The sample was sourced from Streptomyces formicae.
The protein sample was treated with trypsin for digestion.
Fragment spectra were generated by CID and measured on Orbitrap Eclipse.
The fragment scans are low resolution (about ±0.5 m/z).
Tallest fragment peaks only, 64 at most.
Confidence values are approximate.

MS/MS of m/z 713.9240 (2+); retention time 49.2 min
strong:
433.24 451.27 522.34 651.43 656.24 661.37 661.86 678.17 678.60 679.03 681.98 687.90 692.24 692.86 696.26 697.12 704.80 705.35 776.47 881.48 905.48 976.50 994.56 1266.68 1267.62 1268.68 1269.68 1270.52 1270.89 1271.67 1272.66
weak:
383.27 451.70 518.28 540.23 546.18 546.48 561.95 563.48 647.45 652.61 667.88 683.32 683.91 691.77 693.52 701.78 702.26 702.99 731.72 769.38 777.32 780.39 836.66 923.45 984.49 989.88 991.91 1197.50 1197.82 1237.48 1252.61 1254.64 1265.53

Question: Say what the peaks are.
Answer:
433.24: b1
451.27: y1
518.28: a2
522.34: y2
546.48: b2
647.45: b3
651.43: y3
652.61: y3 iso1
704.80: parent-H2O++
776.47: b4
777.32: b4 iso1
780.39: y4
881.48: y5
905.48: b5
976.50: b6
994.56: y6

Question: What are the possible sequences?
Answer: [TMTpro]-QITEEAK[TMTpro] [firm, 99%]

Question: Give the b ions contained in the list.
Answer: b1, b2, b3, b4, b5 and b6.

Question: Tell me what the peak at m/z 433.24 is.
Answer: The signal at m/z 433.24 is annotated b1: the first residue (Q), charge 1+.